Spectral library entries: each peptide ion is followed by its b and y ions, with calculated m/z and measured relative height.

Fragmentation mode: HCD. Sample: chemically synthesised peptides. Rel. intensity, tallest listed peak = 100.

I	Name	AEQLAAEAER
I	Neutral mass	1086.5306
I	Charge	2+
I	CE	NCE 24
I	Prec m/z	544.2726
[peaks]
175.119 (4) [y1], 201.087 (35) [b2], 288.143 (1) [y5²⁺]
304.162 (5) [y2], 323.661 (3) [y6²⁺], 329.146 (69) [b3]
375.199 (17) [y3], 380.203 (1) [y7²⁺], 442.230 (25) [b4]
444.233 (38) [y8²⁺], 504.241 (28) [y4], 508.754 (4) [y9²⁺]
513.267 (20) [b5], 575.278 (69) [y5], 584.304 (7) [b6]
646.315 (100) [y6], 713.346 (2) [b7], 759.400 (53) [y7]
784.384 (1) [b8], 887.458 (27) [y8], 913.426 (1) [b9]
1016.501 (1) [y9]
//

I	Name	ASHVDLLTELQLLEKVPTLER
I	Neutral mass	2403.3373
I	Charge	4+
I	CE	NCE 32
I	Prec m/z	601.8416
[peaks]
159.076 (1) [b2], 175.119 (6) [y1], 255.619 (1) [b5²⁺]
296.135 (5) [b3], 304.162 (2) [y2], 308.177 (19) [y5²⁺]
312.161 (1) [b6²⁺], 357.711 (1) [y6²⁺], 362.217 (1) [y9³⁺]
368.703 (1) [b7²⁺], 395.204 (4) [b4], 417.246 (5) [y3]
419.227 (3) [b8²⁺], 421.758 (2) [y7²⁺], 480.292 (1) [y12³⁺]
483.748 (4) [b9²⁺], 486.280 (3) [y8²⁺], 510.231 (13) [b5]
518.293 (10) [y4], 540.290 (4) [b10²⁺], 542.822 (10) [y9²⁺]
597.340 (8) [b16³⁺], 599.364 (20) [y10²⁺], 604.320 (5) [b11²⁺]
615.346 (100) [y5], 623.315 (37) [b6], 660.862 (5) [b12²⁺]
663.393 (14) [y11²⁺], 714.414 (13) [y6], 717.404 (1) [b13²⁺]
719.935 (18) [y12²⁺], 736.399 (17) [b7], 781.925 (1) [b14²⁺]
784.456 (13) [y13²⁺], 834.980 (22) [y14²⁺], 837.446 (5) [b8]
842.509 (8) [y7], 845.972 (1) [b15²⁺], 891.522 (1) [y15²⁺]
895.507 (1) [b16²⁺], 966.489 (11) [b9], 971.552 (8) [y8]
1079.573 (3) [b10], 1084.636 (6) [y9], 1197.720 (3) [y10]
1207.632 (3) [b11], 1320.716 (2) [b12], 1325.779 (1) [y11]
1433.800 (1) [b13], 1562.842 (1) [b14]
//

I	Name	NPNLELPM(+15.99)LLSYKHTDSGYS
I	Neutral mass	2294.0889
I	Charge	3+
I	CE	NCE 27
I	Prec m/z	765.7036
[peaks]
106.050 (1) [y1], 212.103 (5) [b2], 269.113 (1) [y2]
326.146 (2) [b3], 439.230 (2) [b4], 568.273 (2) [b5]
572.749 (1) [y10²⁺], 681.357 (2) [b6], 765.405 (100) [b13²⁺]
807.877 (13) [y14²⁺], 864.419 (4) [y15²⁺], 925.445 (2) [b8]
928.940 (7) [y16²⁺], 985.482 (6) [y17²⁺], 985.488 (6) [b17²⁺]
1038.529 (1) [b9], 1042.504 (3) [y18²⁺], 1144.491 (3) [y10]
1257.575 (1) [y11]
//

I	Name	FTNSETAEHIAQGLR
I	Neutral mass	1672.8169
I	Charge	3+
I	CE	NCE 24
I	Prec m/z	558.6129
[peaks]
175.119 (1) [y1], 249.123 (20) [b2], 288.203 (1) [y2]
345.224 (1) [y3], 363.166 (2) [b3], 397.735 (2) [y7²⁺]
450.198 (2) [b4], 462.257 (1) [y8²⁺], 473.283 (2) [y4]
497.775 (2) [y9²⁺], 509.217 (1) [b9²⁺], 544.320 (7) [y5]
548.299 (11) [y10²⁺], 565.759 (1) [b10²⁺], 579.241 (1) [b5]
601.278 (1) [b11²⁺], 612.820 (10) [y11²⁺], 656.336 (25) [y12²⁺]
657.404 (3) [y6], 680.289 (1) [b6], 713.358 (100) [y13²⁺]
763.882 (32) [y14²⁺], 794.463 (2) [y7], 923.506 (1) [y8]
994.543 (1) [y9], 1095.591 (1) [y10]
//

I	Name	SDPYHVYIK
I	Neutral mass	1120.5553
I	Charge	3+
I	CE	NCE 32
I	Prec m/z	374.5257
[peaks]
147.113 (100) [y1], 203.066 (46) [b2], 260.197 (46) [y2]
330.197 (20) [y5²⁺], 411.729 (14) [y6²⁺], 423.260 (43) [y3]
460.255 (12) [y7²⁺], 522.329 (20) [y4], 659.388 (35) [y5]
822.451 (17) [y6]
//

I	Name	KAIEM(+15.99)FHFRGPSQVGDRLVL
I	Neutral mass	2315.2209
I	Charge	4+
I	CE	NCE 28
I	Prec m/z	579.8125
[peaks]
132.102 (37) [y1], 200.139 (5) [b2], 231.170 (5) [y2]
515.926 (34) [b13³⁺], 527.627 (7) [y14³⁺], 548.949 (6) [b14³⁺]
567.956 (6) [b15³⁺], 615.382 (6) [y5], 648.873 (6) [y12²⁺]
668.676 (12) [y17³⁺], 672.404 (63) [y6], 696.027 (6) [b18³⁺]
706.370 (28) [y18³⁺], 709.356 (16) [b12²⁺], 722.407 (24) [y13²⁺]
729.049 (22) [b19³⁺], 730.049 (100) [y19³⁺], 771.472 (28) [y7]
773.385 (29) [b13²⁺], 790.936 (18) [y14²⁺], 1002.510 (6) [y17²⁺]
//

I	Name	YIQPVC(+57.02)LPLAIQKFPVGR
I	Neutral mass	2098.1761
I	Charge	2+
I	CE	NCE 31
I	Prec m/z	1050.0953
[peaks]
175.119 (13) [y1], 277.155 (12) [b2], 405.213 (12) [b3]
428.262 (23) [y4], 575.330 (8) [y5], 613.374 (12) [y11²⁺]
669.916 (4) [y12²⁺], 703.425 (5) [y6], 749.932 (9) [y13²⁺]
761.365 (3) [b6], 831.484 (13) [y7], 847.992 (60) [y15²⁺]
874.449 (6) [b7], 912.022 (9) [y16²⁺], 944.568 (11) [y8]
1015.605 (9) [y9], 1225.742 (100) [y11], 1338.826 (18) [y12]
1498.856 (26) [y13], 1597.925 (5) [y14], 1694.977 (63) [y15]
//

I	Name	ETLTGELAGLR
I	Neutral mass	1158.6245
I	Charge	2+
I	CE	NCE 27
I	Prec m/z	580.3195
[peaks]
175.119 (10) [y1], 231.098 (30) [b2], 265.176 (1) [y5²⁺]
288.203 (4) [y2], 329.698 (1) [y6²⁺], 344.182 (9) [b3]
345.224 (37) [y3], 358.208 (1) [y7²⁺], 408.732 (14) [y8²⁺]
416.262 (45) [y4], 445.229 (8) [b4], 465.274 (12) [y9²⁺]
502.251 (1) [b5], 515.798 (2) [y10²⁺], 529.346 (44) [y5]
631.293 (2) [b6], 658.388 (19) [y6], 715.410 (100) [y7]
744.377 (1) [b7], 815.415 (1) [b8], 816.457 (77) [y8]
872.436 (1) [b9], 929.541 (26) [y9], 985.520 (1) [b10]
1030.589 (1) [y10]
//